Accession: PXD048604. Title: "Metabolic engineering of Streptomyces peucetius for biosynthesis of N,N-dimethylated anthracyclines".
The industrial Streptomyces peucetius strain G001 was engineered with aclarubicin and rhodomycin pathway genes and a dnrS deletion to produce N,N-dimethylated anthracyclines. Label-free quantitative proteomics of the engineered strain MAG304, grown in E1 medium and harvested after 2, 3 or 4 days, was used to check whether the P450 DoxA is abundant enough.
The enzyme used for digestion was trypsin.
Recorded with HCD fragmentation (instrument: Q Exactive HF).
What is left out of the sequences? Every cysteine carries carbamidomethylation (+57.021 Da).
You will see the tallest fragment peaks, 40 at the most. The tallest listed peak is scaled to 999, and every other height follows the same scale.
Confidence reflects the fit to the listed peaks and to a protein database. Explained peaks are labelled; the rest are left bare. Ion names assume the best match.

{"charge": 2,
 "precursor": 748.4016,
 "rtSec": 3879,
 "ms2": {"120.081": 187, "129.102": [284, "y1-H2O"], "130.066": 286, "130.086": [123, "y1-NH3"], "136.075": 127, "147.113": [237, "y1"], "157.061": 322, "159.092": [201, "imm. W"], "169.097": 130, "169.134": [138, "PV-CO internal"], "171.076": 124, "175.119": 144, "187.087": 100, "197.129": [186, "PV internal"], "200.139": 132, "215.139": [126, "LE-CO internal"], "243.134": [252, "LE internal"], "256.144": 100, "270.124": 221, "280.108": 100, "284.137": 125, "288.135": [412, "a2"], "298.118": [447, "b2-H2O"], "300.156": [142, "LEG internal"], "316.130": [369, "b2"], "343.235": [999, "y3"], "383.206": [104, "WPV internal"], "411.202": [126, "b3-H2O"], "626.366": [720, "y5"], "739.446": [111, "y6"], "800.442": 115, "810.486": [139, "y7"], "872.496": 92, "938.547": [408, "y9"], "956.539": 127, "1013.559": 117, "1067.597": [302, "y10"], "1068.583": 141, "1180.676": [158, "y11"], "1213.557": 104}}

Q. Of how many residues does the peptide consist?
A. Length: 13 residues.

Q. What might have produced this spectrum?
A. {"EWLEGAALPWPVK": 0.99}

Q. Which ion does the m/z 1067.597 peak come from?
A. That's y10 at m/z 1067.597, in other words the last 10 residues (EGAALPWPVK), charge 1+.

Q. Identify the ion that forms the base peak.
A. Ion y3 is the peak at m/z 343.235: the last 3 residues (PVK), charge 1+.

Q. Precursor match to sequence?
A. Calc. m/z 748.4008, error +1.0 ppm.